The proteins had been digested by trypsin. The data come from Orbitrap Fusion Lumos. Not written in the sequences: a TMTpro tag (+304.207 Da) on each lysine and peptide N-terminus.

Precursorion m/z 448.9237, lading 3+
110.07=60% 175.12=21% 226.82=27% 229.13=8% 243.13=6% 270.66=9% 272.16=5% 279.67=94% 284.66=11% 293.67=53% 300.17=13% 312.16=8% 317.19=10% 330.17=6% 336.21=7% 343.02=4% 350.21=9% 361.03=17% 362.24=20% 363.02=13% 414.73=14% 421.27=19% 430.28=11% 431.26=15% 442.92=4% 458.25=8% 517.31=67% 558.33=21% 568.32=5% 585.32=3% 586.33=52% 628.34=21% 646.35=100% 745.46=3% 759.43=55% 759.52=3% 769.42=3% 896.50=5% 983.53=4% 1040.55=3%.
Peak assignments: 646.35 y6, 517.31 y5, 110.07 imm. H, 759.43 y7, 293.67 b3^2, 586.33 b3, 175.12 y1, 558.33 a3, 628.34 y6-H2O, 362.24 b1, 421.27 a2, 431.26 b2-H2O, 414.73 b5^2, 300.17 y3-NH3, 430.28 y4, 284.66 b3-H2O^2, 317.19 y3, 350.21 b4^2, 229.13 y2-NH3, 312.16 LES-H2O internal, 458.25 b6^2, 330.17 LES internal, 243.13 LE internal, 272.16 SLA internal, 896.50 y8, 568.32 b3-H2O, 442.92 precursor-H2O^3, 983.53 y9
Suggested sequence: GSHLESLAAR
P(correct): 0.99
Monoisotopic mass: 1343.7482 Da | Precursor error: +0.8 ppm | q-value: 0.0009 | Precursor neutral mass: 1343.749 Da